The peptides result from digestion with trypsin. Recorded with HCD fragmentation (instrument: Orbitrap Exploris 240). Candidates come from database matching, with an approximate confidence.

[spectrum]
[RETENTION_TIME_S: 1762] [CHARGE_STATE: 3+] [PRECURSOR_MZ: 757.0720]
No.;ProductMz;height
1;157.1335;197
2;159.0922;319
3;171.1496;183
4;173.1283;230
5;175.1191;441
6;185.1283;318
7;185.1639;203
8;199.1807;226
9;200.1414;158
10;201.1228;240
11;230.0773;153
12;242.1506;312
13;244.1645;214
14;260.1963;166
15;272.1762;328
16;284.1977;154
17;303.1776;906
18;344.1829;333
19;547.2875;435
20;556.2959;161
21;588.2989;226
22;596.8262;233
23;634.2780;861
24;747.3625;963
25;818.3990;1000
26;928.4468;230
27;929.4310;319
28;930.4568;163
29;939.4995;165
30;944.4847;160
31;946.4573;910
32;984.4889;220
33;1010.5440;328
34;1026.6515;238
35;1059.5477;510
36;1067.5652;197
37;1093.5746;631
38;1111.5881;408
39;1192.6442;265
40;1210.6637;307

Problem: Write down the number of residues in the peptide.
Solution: 22 residues.

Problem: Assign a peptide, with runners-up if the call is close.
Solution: IAVIGHSFGGATVLQALSEDQR
P(correct): 99%

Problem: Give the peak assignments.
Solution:
a2: 157.1335
internal-TV-CO: 173.1283
y1: 175.1191
b2: 185.1283
internal-TV: 201.1228
internal-LQ: 242.1506
b3: 284.1977
y2: 303.1776
b12-H2O 2+: 547.2875
b12 2+: 556.2959
b13-H2O 2+: 596.8262
y5: 634.2780
y6: 747.3625
y7: 818.3990
y8-H2O: 928.4468
y8-NH3: 929.4310
b10: 939.4995
y8: 946.4573
b11: 1010.5440
y9: 1059.5477
b12-H2O: 1093.5746
b12: 1111.5881
b13-H2O: 1192.6442
b13: 1210.6637

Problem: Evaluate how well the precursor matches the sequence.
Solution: The error is +3.5 ppm, given a calculated m/z of 757.0694.

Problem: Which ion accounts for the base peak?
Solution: m/z 818.3990, ion y7, the last 7 residues (ALSEDQR), charge 1+.

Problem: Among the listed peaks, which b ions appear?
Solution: b2, b3, b10, b11, b12 and b13.

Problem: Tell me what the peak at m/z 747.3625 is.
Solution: Identity of m/z 747.3625: y6 - the last 6 residues (LSEDQR), charge 1+.